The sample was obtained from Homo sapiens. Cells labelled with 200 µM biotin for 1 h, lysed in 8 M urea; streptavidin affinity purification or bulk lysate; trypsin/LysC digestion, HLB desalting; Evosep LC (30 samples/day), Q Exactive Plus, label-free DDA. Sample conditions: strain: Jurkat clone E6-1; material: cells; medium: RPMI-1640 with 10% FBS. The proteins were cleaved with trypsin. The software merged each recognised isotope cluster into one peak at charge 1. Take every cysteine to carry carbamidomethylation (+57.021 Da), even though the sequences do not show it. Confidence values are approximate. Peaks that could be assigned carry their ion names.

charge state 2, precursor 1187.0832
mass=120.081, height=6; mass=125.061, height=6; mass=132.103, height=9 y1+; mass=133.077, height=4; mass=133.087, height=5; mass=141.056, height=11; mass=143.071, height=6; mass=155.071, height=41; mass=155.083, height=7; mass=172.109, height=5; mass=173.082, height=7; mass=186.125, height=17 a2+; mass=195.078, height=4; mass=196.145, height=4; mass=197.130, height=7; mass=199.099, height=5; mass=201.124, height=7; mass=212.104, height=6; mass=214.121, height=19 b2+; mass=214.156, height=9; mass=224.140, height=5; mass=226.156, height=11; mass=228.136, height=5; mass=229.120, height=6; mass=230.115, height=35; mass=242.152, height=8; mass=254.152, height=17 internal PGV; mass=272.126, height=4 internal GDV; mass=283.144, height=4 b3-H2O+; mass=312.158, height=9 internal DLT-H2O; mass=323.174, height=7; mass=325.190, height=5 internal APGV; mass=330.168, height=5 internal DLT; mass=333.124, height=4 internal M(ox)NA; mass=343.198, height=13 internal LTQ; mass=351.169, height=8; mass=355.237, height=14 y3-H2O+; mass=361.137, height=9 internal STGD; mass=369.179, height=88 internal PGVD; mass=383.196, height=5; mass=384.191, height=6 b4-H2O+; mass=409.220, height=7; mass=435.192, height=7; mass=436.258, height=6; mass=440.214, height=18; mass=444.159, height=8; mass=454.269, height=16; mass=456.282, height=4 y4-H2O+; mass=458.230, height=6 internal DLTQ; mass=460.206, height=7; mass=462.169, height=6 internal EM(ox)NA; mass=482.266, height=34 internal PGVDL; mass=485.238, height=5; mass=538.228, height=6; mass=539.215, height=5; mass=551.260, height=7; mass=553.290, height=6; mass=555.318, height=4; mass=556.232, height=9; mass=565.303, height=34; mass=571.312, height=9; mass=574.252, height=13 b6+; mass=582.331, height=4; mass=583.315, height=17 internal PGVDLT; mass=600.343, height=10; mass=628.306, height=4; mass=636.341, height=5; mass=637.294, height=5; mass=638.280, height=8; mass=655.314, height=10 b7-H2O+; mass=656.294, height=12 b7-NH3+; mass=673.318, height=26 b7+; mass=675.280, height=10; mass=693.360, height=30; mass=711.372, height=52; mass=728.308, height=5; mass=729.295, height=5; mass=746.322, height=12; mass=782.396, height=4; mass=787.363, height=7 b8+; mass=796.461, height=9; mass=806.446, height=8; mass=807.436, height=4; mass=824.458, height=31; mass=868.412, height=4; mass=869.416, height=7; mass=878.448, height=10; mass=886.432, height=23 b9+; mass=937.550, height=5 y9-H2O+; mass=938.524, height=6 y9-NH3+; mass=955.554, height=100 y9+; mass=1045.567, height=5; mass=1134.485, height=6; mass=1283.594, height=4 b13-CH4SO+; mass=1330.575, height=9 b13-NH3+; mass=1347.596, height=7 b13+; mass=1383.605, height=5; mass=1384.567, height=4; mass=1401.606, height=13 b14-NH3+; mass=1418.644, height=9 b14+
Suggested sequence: NVSTGDVNVEM(ox)NAAPGVDLTQLL [strong, 90%]
Mods: oxidation on M11 | Chemical formula: C99H165N27O38S | Calculated mass: 2372.1530 Da | Error: -0.5 ppm | Explained intensity: 46% | Bond coverage: 8 of 22 | Protein's organism: Homo sapiens | Cleavage: one end was not made by the enzyme